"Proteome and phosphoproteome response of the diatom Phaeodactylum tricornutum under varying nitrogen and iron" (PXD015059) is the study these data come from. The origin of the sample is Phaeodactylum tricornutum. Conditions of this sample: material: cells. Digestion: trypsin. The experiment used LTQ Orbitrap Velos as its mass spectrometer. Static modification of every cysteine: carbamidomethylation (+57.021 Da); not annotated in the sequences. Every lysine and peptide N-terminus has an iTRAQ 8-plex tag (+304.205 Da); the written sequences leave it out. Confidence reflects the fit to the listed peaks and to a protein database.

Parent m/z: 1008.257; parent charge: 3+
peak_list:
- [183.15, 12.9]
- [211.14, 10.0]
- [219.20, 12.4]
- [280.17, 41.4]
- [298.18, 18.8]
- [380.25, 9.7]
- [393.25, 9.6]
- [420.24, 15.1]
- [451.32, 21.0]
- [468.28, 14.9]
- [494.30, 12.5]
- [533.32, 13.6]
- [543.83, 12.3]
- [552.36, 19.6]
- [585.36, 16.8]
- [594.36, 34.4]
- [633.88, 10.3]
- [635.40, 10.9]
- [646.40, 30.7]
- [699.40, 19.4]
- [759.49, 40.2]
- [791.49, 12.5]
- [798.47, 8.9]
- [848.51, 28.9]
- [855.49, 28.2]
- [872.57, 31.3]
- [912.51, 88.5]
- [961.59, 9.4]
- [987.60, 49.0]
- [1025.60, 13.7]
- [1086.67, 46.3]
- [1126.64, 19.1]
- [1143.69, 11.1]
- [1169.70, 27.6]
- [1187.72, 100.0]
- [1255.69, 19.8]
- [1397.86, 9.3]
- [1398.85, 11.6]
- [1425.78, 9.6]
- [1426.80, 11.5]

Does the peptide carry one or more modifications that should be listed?
Yes. Modification list: oxidation on M21.

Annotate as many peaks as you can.
451.32 = y1, 552.36 = y2, 699.40 = y3, 798.47 = y4, 855.49 = y5, 912.51 = y6, 1025.60 = y7, 1126.64 = y8, 1255.69 = y9, 1425.78 = y11, 420.24 = b1, 533.32 = b2, 646.40 = b3, 759.49 = b4, 872.57 = b5, 987.60 = b6, 1086.67 = b7, 1187.72 = b8, 1397.86 = b10, 635.40 = y3-CH4SO, 791.49 = y5-CH4SO, 848.51 = y6-CH4SO, 961.59 = y7-CH4SO, 1169.70 = b8-H2O, 183.15 = int. PL-CO, 211.14 = int. PL, 280.17 = int. VTP-H2O, 298.18 = int. VTP, 468.28 = int. PLSLG

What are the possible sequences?
DILLLDVTPLSLGIETLGGVM[Oxidation]TK 0.99